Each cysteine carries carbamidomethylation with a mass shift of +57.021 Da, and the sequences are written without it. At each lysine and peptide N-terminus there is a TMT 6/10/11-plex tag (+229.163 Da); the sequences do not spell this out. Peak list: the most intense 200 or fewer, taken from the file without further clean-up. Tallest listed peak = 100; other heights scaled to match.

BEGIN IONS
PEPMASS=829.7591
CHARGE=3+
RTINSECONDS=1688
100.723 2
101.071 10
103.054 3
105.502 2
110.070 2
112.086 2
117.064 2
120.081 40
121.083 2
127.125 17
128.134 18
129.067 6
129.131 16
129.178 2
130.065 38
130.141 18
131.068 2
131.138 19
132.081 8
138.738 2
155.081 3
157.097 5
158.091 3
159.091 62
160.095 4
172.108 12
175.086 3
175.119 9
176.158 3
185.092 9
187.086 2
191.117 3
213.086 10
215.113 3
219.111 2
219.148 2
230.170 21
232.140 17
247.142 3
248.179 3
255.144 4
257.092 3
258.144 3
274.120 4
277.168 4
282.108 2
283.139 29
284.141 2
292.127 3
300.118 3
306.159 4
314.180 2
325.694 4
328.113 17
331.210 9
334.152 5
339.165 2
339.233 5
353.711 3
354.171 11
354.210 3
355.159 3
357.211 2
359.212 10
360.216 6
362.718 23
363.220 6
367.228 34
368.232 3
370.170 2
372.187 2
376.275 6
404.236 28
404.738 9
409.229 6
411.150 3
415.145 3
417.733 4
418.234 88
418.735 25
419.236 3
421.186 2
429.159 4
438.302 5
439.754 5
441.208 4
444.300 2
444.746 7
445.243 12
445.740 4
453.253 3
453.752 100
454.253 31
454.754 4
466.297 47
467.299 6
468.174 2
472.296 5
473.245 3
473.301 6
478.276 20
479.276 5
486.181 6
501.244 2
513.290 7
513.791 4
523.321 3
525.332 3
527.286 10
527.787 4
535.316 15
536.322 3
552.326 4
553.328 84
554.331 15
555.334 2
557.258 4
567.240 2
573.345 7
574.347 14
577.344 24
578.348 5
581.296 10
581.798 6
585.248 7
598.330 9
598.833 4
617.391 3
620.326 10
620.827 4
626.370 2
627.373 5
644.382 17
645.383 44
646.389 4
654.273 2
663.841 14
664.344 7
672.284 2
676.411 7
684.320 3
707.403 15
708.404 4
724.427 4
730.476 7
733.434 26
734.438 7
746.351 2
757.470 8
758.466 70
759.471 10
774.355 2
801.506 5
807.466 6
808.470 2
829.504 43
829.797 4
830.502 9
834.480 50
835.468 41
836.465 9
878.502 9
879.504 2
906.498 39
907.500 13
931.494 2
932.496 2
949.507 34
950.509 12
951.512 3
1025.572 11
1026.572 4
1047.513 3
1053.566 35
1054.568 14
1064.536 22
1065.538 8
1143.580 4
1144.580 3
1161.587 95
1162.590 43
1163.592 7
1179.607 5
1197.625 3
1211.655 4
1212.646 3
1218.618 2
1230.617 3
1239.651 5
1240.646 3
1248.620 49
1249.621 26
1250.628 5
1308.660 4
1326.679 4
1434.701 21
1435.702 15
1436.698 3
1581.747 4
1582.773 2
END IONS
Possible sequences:
1. HVSPGQAFWSPDDTGVVFVGR [99%]
Modified residues: only the fixed ones; Formula: C111[13C]4H168N29[15N]O32; Error: +0.4 ppm; Explained intensity: 75%; Bonds covered: 20 of 20; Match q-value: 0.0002; Order taken from the database: none
Peak assignments:
175.119  y1
232.140  y2
331.210  y3
478.276  y4
577.344  y5
676.411  y6
733.434  y7
834.480  y8
949.507  y9
1064.536  y10
1161.587  y11
581.296  y11 2+
1248.620  y12
1434.701  y13
367.228  b1
466.297  b2
553.328  b3
277.168  b3 2+
325.694  b4 2+
707.403  b5
835.468  b6
418.234  b6 2+
906.498  b7
453.752  b7 2+
1053.566  b8
527.286  b8 2+
1239.651  b9
620.326  b9 2+
1326.679  b10
663.841  b10 2+
158.091  y1-NH3
215.113  y2-NH3
314.180  y3-NH3
931.494  y9-H2O
1047.513  y10-NH3
1143.580  y11-H2O
1230.617  y12-H2O
535.316  b3-H2O
409.229  b6-H2O 2+
444.746  b7-H2O 2+
445.243  b7-NH3 2+
1308.660  b10-H2O
339.233  a1
438.302  a2
525.332  a3
807.466  a6
878.502  a7
1025.572  a8
1211.655  a9
155.081  int(PG)
157.097  int(GV)
185.092  int(SP)
191.117  int(AF-CO)
213.086  int(PD)
219.111  int(AF)
219.148  int(VF-CO)
247.142  int(VF)
258.144  int(TGV)
274.120  int(WS)
282.108  int(SPD-H2O)
283.139  int(PGQ)
300.118  int(SPD)
306.159  int(FW-CO)
328.113  int(PDD)
334.152  int(FW)
357.211  int(TGVV)
370.170  int(SPGQ)
415.145  int(SPDD)
421.186  int(FWS)
429.159  int(PDDT)
486.181  int(PDDTG)
501.244  int(PGQAF)
585.248  int(PDDTGV)
101.071  Q immonium
110.070  H immonium
112.086  R-NH3 immonium
120.081  F immonium
159.091  W immonium
230.170  tag ion
127.125  tag reporter
128.134  tag reporter
129.131  tag reporter
130.141  tag reporter
131.138  tag reporter
121.083  F immonium isotope
160.095  W immonium isotope
284.141  int(PGQ) isotope
368.232  b1 isotope
418.735  b6 2+ isotope
419.236  b6 2+ 2nd isotope
445.740  b7-NH3 2+ isotope
454.253  b7 2+ isotope
454.754  b7 2+ 2nd isotope
467.299  b2 isotope
479.276  y4 isotope
527.787  b8 2+ isotope
536.322  b3-H2O isotope
554.331  b3 isotope
555.334  b3 2nd isotope
578.348  y5 isotope
581.798  y11 2+ isotope
620.827  b9 2+ isotope
664.344  b10 2+ isotope
708.404  b5 isotope
734.438  y7 isotope
808.470  a6 isotope
836.465  b6 isotope
879.504  a7 isotope
907.500  b7 isotope
932.496  y9-H2O isotope
950.509  y9 isotope
951.512  y9 2nd isotope
1026.572  a8 isotope
1054.568  b8 isotope
1065.538  y10 isotope
1144.580  y11-H2O isotope
1162.590  y11 isotope
1163.592  y11 2nd isotope
1240.646  b9 isotope
1249.621  y12 isotope
1250.628  y12 2nd isotope
1435.702  y13 isotope
1436.698  y13 2nd isotope

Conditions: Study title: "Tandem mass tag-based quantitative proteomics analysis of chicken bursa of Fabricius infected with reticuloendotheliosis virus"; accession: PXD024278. The specimen is from Gallus gallus. Sample conditions: strain: specific-pathogen-free chicken; material: bursa of Fabricius; fraction: 5. Enzyme: trypsin. Spectra were recorded on Q Exactive Plus using HCD fragmentation.